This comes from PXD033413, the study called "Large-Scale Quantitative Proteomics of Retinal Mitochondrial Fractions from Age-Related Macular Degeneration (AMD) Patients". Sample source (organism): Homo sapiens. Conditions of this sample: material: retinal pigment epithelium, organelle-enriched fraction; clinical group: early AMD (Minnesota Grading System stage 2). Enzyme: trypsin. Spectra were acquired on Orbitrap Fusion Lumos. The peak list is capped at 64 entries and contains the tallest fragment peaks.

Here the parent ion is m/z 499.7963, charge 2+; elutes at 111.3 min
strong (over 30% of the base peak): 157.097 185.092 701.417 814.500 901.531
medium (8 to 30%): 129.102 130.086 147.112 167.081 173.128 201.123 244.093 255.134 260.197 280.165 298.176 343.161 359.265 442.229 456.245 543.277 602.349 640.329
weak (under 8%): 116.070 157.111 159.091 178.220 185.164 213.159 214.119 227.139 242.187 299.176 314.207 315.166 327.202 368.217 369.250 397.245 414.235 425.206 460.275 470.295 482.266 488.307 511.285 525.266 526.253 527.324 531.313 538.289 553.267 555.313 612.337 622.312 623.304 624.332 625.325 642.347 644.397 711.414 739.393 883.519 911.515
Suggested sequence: SPIVLVENK
Reliability: leaning, 80%
Could also be: PSIVLVENK (doubtful, 15%)
Observed mass: 997.578 Da
Annotated peaks under the best match: y1-H2O+ = 129.10, y1-NH3+ = 130.09, y1+ = 147.11, a2+ = 157.10, b2-H2O+ = 167.08, b2+ = 185.09, int. IV-CO = 185.16, int. IV = 213.16, int. EN = 244.09, b3-H2O+ = 280.17, b3+ = 298.18, int. VEN = 343.16, a4+ = 369.25, b4+ = 397.25, int. LVEN = 456.25, y5+ = 602.35, y6+ = 701.42, y7+ = 814.50